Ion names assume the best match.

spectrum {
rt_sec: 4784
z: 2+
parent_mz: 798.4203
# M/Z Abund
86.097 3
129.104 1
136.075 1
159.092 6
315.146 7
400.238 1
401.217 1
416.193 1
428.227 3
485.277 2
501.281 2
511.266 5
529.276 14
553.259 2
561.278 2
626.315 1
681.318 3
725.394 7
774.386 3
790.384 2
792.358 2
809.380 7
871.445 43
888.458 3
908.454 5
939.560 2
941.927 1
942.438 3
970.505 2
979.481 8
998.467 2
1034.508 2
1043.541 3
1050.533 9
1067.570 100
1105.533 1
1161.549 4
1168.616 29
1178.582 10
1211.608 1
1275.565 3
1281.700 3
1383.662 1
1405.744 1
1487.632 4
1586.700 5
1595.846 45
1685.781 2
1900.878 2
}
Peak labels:
561.278: y5
774.386: y8 +GGV
871.445: y9 +P
970.505: y10 +V
1067.570: y11 +P
1168.616: y12 +T
1281.700: y13 +I
315.146: b3 +AGW
428.227: b4 +I
529.276: b5 +T
725.394: b7 +PV
1050.533: y11-17
511.266: b5-18
501.281: a5
401.217: internal-WIT
86.097: L/I immonium
159.092: W immonium
Candidate sequences: {"AGWITPVPGGVGPMTR": 0.90}
Chemical formula: C72H114N20O19S
Error: -1.8 ppm
Explained intensity: 65%
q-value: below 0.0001
Source protein: Bifunctional protein FolD (folD, Q3K9W7)
Taxon: Pseudomonas fluorescens
Residues whose order the peaks leave open: A1-W3, G9-V11, G12-R16
Probably co-isolated: FVHGGEYHAYNPDVVNTLQAAVQQGDYAK (4+, m/z 798.64): y5 553.259, y6 681.318, y7 809.380, y9 979.481, y11 1178.582, b13 1487.632, b14 1586.700

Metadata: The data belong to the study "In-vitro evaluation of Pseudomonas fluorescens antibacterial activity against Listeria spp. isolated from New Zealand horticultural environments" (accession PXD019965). The sample material stems from Pseudomonas fluorescens. Experimental condition: material: cells; medium: BHI broth; time: 24 h growth; extract: whole-cell lysate, tryptic digest. Digest: trypsin. Instrument: TripleTOF 6600.